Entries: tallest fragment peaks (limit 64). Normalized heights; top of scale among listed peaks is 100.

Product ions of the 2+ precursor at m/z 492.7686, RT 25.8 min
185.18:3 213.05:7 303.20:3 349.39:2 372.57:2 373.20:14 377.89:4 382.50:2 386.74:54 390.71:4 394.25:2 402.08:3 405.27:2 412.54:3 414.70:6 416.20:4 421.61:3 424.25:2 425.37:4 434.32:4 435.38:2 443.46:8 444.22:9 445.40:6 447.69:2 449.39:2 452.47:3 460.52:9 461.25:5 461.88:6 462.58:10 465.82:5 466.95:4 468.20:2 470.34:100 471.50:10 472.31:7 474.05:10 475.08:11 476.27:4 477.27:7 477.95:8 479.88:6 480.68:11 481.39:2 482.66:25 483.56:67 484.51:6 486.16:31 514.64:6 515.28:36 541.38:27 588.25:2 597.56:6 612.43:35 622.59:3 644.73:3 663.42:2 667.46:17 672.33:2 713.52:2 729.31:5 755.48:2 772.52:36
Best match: VLC(+57.02)AAPTPR (prob. 99%)
PTMs: carbamidomethylation on C3; Formula: C42H73N13O12S; Cleavages seen: 5 of 8; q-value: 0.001; From protein: Inositol monophosphate family protein (RL0900, Q1MKV7); Protein positions: 247-255; Species: Rhizobium johnstonii; Order not fixed by the main ion series: V1-L2, P6-T7, P8-R9
Peak annotations:
ion	m/z
y4	470.34
y5	541.38
y6	612.43
y7	772.52
y7^2+	386.74
b4	444.22
b5	515.28
b7	713.52
a2	185.18
b3 or y3	373.20
prec-H2O^2+	483.56
y4 isotope	471.50

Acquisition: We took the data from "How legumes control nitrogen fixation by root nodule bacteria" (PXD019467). The sample material stems from Rhizobium johnstonii 3841. Conditions of this sample: strain: 3841; material: bacterial cells (nodule bacteroids mixed with free-living cells); mix: unlabelled pea nodule bacteroids vs 15N-labelled free-living cells (AMS with succinate). The digest was prepared with trypsin. Fragmentation: CID; instrument: LTQ Orbitrap. Fragment m/z values are accurate only to about 0.5.